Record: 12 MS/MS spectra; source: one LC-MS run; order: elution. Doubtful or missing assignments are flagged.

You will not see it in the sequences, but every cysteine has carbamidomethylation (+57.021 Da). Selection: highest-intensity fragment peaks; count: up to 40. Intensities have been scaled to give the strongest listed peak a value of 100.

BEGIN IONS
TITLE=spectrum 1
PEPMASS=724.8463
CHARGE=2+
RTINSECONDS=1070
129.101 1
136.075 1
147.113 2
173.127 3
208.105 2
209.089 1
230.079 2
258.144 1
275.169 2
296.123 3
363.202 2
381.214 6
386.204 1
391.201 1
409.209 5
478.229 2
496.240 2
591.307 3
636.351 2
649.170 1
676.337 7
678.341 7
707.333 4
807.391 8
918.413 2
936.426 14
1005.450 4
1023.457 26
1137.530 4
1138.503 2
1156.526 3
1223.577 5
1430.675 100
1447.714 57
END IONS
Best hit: QPSLSEESSTQQK
How sure: 99%
Mods: none
Fragment assignments:
ion	m/z
y1	147.113
y2	275.169
y5	591.307
y6	678.341
y7	807.391
y8	936.426
y9	1023.457
y11	1223.577
y1-18	129.101
y2-17	258.144
y3-17	386.204
y8-18	918.413
y9-18	1005.450
b2-18	208.105
b2-17	209.089
b3-17	296.123
b4-17	409.209
b5-17	496.240

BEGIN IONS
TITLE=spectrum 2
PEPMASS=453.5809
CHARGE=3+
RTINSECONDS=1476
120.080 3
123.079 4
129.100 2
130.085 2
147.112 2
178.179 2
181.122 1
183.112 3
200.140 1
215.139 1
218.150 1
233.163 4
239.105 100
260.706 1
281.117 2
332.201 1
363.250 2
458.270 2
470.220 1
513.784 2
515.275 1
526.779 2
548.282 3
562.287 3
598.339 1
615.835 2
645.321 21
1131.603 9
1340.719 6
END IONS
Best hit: QVSELRDEIAAK
How sure: 90%
Mods: none
Fragment assignments:
ion	m/z
y1	147.112
y2	218.150
y8^2	458.270
y10	1131.603
y11^2	615.835
y1-17	130.085
y9-18^2	513.784
b9-18^2	526.779
b10-18^2	562.287
a2	200.140

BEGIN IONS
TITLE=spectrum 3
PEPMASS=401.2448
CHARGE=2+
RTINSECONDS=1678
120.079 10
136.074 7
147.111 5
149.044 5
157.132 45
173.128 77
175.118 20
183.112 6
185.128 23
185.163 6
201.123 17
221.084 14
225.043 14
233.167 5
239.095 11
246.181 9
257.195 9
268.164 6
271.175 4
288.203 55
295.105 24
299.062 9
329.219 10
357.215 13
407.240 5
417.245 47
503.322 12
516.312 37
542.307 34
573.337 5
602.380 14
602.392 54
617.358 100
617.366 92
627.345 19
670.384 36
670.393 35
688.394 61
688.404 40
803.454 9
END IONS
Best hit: LATVELR
How sure: 99%
Mods: none
Fragment assignments:
ion	m/z
y1	175.118
y2	288.203
y3	417.245
y4	516.312
y5	617.358
y6	688.394
b2	185.128
y2-17	271.175
y6-18	670.384
b3-18	268.164
a2	157.132
int TV-28	173.128
int TV-18	183.112
int TV	201.123

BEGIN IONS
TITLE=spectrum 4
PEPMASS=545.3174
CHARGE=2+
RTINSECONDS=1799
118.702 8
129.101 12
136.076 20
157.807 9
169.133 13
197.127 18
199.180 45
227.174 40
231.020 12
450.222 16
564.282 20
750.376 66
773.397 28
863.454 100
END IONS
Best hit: IIISVNSTSR
How sure: 90%
Mods: none
Fragment assignments:
ion	m/z
y5	564.282
y7	750.376
y8	863.454
b2	227.174
a2	199.180

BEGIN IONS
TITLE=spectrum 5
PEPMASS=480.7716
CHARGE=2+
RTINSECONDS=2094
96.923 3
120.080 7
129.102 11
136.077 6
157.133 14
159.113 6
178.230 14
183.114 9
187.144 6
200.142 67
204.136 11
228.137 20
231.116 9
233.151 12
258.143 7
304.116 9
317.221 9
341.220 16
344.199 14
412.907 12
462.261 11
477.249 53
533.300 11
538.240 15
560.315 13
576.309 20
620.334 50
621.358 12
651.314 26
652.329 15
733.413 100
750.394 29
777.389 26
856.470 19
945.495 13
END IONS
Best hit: NLISSEIGK
How sure: 99%
Mods: none
Fragment assignments:
ion	m/z
y2	204.136
y3	317.221
y5	533.300
y6	620.334
y7	733.413
b2	228.137
b3	341.220
y1-18	129.102
y5-18^2	258.143
a2	200.142
int SSE	304.116

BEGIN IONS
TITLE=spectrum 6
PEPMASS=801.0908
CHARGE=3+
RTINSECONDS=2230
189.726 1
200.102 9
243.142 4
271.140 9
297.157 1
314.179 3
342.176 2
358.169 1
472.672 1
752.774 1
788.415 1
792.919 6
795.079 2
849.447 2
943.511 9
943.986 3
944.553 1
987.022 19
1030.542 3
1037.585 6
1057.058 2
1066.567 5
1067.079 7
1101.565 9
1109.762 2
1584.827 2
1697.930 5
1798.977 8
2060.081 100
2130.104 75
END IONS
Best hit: GAAAASSSTISSSSAKPTDITHLIK
How sure: 90%
Mods: none
Fragment assignments:
ion	m/z
y9	1037.585
y15	1584.827
y15^2	792.919
y16	1697.930
y17	1798.977
y18^2	943.511
y19^2	987.022
y20	2060.081
y20^2	1030.542
y22^2	1101.565
b3	200.102
b4	271.140
b5	342.176
y21-18^2	1057.058
a4	243.142
a5	314.179
precursor-18^3	795.079

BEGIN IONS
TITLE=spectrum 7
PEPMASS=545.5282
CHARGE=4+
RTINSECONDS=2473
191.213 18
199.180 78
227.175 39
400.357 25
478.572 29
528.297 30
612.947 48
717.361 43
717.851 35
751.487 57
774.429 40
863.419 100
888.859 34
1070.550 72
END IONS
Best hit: LLVQYEPHEPEFHNISAR
How sure: 60%
Could also be: anything else (confidence 40%)
Fragment assignments:
ion	m/z
y9	1070.550
y12^2	717.361
y12^3	478.572
y14^2	863.419
b2	227.175
a2	199.180

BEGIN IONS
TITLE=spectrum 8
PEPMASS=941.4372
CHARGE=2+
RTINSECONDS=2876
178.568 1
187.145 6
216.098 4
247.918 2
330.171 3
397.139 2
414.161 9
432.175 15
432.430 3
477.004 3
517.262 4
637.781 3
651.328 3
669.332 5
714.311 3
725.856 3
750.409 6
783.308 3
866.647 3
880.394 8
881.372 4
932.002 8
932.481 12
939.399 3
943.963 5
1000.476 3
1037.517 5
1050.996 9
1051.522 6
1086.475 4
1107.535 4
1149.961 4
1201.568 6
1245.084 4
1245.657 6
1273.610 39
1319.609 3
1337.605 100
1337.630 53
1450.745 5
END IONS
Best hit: SQSEIPNFVSQDVM(ox)ER
How sure: 90%
Mods: oxidation on M14
Fragment assignments:
ion	m/z
y7	880.394
y11	1337.605
y12^2	725.856
b2	216.098
b4	432.175
y11-18	1319.609
b4-18	414.161

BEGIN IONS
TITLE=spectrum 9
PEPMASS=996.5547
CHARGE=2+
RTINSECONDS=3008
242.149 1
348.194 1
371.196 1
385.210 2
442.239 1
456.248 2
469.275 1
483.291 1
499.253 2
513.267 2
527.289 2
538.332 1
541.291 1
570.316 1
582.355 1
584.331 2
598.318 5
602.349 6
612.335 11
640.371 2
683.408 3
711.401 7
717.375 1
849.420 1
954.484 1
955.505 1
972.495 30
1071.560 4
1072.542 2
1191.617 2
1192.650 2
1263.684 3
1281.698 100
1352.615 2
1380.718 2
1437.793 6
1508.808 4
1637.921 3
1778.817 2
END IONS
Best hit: VAAIEAGVPIVPGTDGPVTTK
How sure: 90%
Mods: none
Fragment assignments:
ion	m/z
y6	602.349
y7	717.375
y10	972.495
y11	1071.560
y13	1281.698
y15	1437.793
b3	242.149
b7	612.335
b8	711.401
y10-18	954.484
y13-18	1263.684
a8	683.408

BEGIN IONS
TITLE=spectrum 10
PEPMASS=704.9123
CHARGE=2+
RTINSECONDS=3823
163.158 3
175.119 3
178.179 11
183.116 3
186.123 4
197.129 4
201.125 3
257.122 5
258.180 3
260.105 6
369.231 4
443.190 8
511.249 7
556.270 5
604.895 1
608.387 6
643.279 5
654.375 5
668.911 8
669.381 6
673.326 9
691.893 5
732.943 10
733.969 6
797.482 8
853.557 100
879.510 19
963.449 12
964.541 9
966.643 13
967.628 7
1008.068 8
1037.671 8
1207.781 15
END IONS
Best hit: ADANALPVLNALVK
How sure: 90%
Mods: none
Fragment assignments:
ion	m/z
y8	853.557
y9	966.643
y10	1037.671
y13^2	669.381
b5	443.190
b6	556.270
int PV	197.129
int ANA	257.122

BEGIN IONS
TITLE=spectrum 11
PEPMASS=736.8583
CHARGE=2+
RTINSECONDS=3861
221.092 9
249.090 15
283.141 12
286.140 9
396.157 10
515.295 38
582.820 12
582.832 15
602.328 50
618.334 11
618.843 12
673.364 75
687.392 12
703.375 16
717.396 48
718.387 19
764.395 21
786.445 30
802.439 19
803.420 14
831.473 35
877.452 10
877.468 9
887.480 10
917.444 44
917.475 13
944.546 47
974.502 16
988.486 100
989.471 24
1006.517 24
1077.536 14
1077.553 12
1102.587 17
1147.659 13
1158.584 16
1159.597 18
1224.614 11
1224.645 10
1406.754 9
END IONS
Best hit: M(ox)TFAEIAEAAFQK
How sure: 90%
Mods: oxidation on M1
Fragment assignments:
ion	m/z
y7	764.395
y8	877.468
y9	1006.517
y10	1077.553
y11	1224.614
b2	249.090
b3	396.157
a2	221.092

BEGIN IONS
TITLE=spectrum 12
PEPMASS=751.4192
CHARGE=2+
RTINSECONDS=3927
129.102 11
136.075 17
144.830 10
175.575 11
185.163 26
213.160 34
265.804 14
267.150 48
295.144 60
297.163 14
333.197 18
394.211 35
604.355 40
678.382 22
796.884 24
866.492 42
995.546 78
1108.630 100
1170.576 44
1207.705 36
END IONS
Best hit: FFVLESLKDLYK
How sure: 90%
Mods: none
Fragment assignments:
ion	m/z
y7	866.492
y8	995.546
y9	1108.630
y10	1207.705
y10^2	604.355
b2	295.144
b3	394.211
y1-18	129.102
a2	267.150
int VL	213.160
imm Y	136.075

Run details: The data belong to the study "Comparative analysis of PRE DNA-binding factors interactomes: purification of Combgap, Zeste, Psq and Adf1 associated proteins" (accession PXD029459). Taxonomy: Drosophila melanogaster. S2 nuclear extract immunoprecipitated with antibody-coupled protein A Sepharose, SDS elution, TCA precipitation, SDC reduction/alkylation, trypsin digestion, SDB-RPS StageTip cleanup; nanoLC C18 reverse phase, Orbitrap Fusion Lumos, DDA with HCD. Sample conditions: strain: S2 cells; material: nuclear extract; extract: immunoprecipitation eluate. Enzyme: trypsin. The experiment used Orbitrap Fusion Lumos as its mass spectrometer.